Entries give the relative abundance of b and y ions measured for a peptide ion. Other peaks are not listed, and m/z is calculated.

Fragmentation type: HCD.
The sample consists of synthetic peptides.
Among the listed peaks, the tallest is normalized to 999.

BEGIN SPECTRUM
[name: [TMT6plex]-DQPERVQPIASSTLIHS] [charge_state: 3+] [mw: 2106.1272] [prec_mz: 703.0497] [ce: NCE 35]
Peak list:
106.050; 48 "y1"
243.109; 809 "y2"
345.197; 333 "b1"
356.193; 71 "y3"
473.256; 95 "b2"
541.793; 119 "b7^2"
590.320; 24 "b8^2"
646.862; 166 "b9^2"
682.380; 357 "b10^2"
725.896; 190 "b11^2"
769.420; 357 "y14^2"
819.936; 999 "b13^2"
855.452; 48 "b5"
876.478; 642 "b14^2"
933.020; 238 "b15^2"
1082.579; 71 "b7"
END SPECTRUM

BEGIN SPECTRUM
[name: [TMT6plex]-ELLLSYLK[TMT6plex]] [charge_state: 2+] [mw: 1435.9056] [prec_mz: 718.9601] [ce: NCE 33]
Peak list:
359.213; 739 "b1"
376.276; 599 "y1"
472.297; 749 "b2"
489.360; 360 "y2"
585.381; 999 "b3"
652.423; 400 "y3"
698.465; 729 "b4"
739.455; 979 "y4"
785.497; 410 "b5"
852.539; 769 "y5"
948.560; 210 "b6"
965.623; 430 "y6"
1061.644; 240 "b7"
1078.707; 380 "y7"
END SPECTRUM

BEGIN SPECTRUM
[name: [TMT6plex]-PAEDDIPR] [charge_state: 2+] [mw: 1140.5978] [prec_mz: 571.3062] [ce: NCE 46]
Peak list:
175.119; 879 "y1"
272.172; 709 "y2"
327.223; 20 "b1"
385.256; 949 "y3"
398.260; 180 "b2"
500.283; 330 "y4"
527.303; 180 "b3"
615.310; 90 "y5"
642.330; 370 "b4"
744.352; 30 "y6"
757.357; 999 "b5"
815.389; 50 "y7"
870.441; 30 "b6"
END SPECTRUM

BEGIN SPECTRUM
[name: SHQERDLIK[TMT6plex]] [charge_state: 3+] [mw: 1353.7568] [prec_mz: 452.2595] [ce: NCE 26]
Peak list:
225.098; 370 "b2"
319.654; 20 "b5^2"
353.157; 30 "b3"
376.276; 180 "y1"
377.167; 100 "b6^2"
433.709; 110 "b7^2"
437.290; 60 "y5^2"
489.360; 70 "y2"
490.251; 40 "b8^2"
501.811; 140 "y6^2"
565.840; 999 "y7^2"
602.444; 30 "y3"
634.370; 20 "y8^2"
717.471; 20 "y4"
866.411; 30 "b7"
END SPECTRUM